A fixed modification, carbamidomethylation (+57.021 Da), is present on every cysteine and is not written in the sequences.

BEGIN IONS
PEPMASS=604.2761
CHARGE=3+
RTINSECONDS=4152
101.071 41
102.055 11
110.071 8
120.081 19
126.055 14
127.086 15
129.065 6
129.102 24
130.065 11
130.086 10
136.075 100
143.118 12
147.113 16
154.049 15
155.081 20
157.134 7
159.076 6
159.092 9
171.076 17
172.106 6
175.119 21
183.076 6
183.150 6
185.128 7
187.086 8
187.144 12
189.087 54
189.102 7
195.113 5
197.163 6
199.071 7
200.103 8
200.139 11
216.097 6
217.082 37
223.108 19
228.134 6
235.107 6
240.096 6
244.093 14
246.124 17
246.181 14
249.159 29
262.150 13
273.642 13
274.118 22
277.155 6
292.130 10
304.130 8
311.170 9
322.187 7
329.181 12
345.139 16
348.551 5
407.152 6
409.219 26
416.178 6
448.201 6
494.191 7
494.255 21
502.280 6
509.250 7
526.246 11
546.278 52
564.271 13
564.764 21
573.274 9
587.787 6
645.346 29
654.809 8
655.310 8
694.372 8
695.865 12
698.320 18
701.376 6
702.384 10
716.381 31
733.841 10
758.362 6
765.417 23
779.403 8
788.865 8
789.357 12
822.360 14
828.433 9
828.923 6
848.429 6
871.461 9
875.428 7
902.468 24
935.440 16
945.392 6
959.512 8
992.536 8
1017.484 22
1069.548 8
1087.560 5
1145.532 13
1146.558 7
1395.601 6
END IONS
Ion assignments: immonium Q 101.071; immonium E 102.055; immonium H 110.071; immonium F 120.081; immonium Y 136.075; int(AS) 159.076; immonium W 159.092; int(QA-CO) 172.106; y1 175.119; a2 189.087; b2-H2O 199.071; int(QA) 200.103; int(QD-CO) 216.097; b2 217.082; int(SF) 235.107; int(QD) 244.093; y4^2 273.642; int(YQ) 292.130; y2 322.187; b3 345.139; int(YQD) 407.152; y3 409.219; b4 416.178; int(SYQD) 494.191; y8^2 509.250; y4 546.278; y9-H2O^2 564.271; y9-NH3^2 564.764; y9^2 573.274; y5 645.346; y10^2 654.809; y10^2 iso1 655.310; y11^2 698.320; y6 716.381; y12^2 733.841; y13-H2O^2 788.865; y13-NH3^2 789.357; y7 902.468; y8 1017.484
Top candidate: SEQASYQDWAVHSFR (99%)
Modifications: none | Elemental formula: C80H111N23O26 | Backbone bonds with an ion: 13 of 14 | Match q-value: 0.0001

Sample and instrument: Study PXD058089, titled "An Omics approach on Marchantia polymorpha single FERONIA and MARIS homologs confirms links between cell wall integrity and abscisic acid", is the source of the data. Organism: Marchantia polymorpha. Experimental condition: run type: fraction series; material: thallus with rhizoids; pooled conditions: Tak-1, Tak-2, Mpfer-1, Mpmri-1; extract: strong cation exchange fractionation; fraction: SCX fraction 7. Enzyme: trypsin. Precursors were fragmented using HCD; instrument: Q Exactive Plus.